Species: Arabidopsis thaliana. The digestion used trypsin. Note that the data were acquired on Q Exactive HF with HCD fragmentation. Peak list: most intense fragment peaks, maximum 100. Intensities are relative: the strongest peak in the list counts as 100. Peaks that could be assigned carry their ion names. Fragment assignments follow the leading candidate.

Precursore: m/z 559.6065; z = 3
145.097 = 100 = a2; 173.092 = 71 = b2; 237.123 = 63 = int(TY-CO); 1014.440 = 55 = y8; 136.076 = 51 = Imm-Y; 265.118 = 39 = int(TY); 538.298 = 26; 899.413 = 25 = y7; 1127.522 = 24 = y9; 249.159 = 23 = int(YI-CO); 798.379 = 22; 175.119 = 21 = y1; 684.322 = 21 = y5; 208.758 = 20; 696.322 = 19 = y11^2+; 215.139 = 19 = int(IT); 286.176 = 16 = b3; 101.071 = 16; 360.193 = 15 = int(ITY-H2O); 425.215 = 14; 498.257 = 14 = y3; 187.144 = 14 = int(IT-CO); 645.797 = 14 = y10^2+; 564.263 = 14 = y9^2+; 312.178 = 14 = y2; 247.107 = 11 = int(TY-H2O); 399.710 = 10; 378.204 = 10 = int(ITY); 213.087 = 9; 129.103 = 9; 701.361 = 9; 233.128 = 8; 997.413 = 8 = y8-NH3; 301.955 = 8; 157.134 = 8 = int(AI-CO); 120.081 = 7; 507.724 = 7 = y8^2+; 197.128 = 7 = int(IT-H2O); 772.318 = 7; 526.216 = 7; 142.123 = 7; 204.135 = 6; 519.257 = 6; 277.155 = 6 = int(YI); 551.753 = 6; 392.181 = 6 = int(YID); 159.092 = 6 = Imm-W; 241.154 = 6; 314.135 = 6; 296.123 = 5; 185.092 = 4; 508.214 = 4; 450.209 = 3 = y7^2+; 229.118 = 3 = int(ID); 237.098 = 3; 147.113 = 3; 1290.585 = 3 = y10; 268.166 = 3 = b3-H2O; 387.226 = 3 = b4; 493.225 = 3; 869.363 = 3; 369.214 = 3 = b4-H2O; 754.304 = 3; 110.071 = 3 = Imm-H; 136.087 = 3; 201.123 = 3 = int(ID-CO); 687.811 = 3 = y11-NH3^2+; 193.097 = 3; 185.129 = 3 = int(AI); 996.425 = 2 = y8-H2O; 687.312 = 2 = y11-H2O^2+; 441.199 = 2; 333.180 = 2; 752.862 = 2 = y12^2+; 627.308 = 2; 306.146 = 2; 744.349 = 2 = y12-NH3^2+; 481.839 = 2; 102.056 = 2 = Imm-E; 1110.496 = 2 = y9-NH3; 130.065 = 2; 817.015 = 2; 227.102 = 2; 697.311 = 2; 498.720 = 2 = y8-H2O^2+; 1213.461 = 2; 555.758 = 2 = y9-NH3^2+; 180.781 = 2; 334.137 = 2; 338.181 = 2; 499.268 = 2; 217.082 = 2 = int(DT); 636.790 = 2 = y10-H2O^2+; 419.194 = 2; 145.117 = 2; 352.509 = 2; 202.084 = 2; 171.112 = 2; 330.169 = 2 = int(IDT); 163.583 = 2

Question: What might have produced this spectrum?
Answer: TAITYIDTNGEWHR 99%

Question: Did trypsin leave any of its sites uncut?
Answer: No.

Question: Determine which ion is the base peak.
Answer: Peak at m/z 145.097, assigned a2: the first 2 residues (TA), charge 1+, minus CO.

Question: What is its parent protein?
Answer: ATPase 6, plasma membrane-type (AHA6, Q9SH76), residues 410 to 423 (other genes whose proteins hold it: 4).

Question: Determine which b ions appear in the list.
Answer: b2, b3 and b4.